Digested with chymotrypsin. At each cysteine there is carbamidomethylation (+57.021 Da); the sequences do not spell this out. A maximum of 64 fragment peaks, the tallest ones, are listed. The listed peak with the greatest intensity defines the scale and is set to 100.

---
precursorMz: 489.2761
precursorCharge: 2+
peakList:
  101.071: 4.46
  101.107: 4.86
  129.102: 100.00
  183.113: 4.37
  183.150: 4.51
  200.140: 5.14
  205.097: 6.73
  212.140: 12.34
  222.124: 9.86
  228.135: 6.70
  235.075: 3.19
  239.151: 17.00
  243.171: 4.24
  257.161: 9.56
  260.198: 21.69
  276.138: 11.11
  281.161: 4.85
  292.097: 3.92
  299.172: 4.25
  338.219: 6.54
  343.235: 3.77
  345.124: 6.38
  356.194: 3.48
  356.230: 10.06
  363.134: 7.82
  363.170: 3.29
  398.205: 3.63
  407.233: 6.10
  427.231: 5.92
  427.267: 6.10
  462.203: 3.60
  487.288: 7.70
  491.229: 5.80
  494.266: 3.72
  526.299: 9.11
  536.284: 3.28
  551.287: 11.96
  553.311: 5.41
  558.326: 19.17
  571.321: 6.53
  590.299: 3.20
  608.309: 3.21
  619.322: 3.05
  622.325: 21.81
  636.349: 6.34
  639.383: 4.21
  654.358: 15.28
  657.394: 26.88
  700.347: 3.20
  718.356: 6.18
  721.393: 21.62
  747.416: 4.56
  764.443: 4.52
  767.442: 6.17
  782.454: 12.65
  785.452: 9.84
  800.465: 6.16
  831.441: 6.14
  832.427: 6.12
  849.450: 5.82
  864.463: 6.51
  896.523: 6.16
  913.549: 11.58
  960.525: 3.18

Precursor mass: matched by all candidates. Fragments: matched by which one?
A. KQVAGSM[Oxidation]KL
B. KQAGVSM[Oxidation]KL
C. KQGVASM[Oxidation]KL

Option A. Matched ions (b and y): 12 for A, 8 for B and 8 for C.

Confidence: 0.99
Assigned peaks:
ion	m/z
y7-64	657.394
y6	622.325
y2	260.198
y7	721.393
y6-64	558.326
b2-18	239.151
b7-64	654.358
b8-64	782.454
y5	551.287
b3	356.230
y8-64	785.452
b2	257.161
internal AGSM[Oxidation]	363.134
y5-64	487.288
internal VAG	228.135
b3-18	338.219
b6	571.321
b7	718.356
y8-18	831.441
y8-17	832.427
b4	427.267
y3	407.233
y8	849.450
b6-18	553.311
a1	101.107
imm(Q)	101.071
internal QVA	299.172
y2-17	243.171
internal GSM[Oxidation]	292.097
y3-64	343.235
y4	494.266
internal QVAG	356.194
internal SM[Oxidation]K	363.170
b7-18	700.347